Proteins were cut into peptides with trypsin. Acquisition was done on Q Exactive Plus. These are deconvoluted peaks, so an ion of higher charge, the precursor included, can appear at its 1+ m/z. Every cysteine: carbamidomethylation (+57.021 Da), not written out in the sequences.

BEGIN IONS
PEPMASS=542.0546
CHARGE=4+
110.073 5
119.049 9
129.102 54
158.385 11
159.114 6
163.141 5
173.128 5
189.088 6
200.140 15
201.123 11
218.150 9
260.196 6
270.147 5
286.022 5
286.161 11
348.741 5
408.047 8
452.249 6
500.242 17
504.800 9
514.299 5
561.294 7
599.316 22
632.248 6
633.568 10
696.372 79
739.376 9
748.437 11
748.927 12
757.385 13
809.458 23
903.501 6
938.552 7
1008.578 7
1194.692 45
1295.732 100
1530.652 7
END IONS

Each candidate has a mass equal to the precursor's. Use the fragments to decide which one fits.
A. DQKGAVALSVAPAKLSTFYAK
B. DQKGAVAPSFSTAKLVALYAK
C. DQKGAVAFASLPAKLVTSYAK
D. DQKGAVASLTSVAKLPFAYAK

D - DQKGAVASLTSVAKLPFAYAK. Count of matched b and y ions: 5 for A, 4 for B, 4 for C and 12 for D.

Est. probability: 99%
Matched peaks: 1295.732 (y12) | 696.372 (y6) | 129.102 (y1-H2O) | 1194.692 (y11) | 809.458 (y7) | 599.316 (b6) | 500.242 (b5) | 200.140 (y2-H2O) | 757.385 (b8) | 748.437 (y14++) | 201.123 (y2-NH3) | 739.376 (b8-H2O) | 218.150 (y2) | 504.800 (y9++) | 1008.578 (y9) | 189.088 (internal TS) | 452.249 (y4)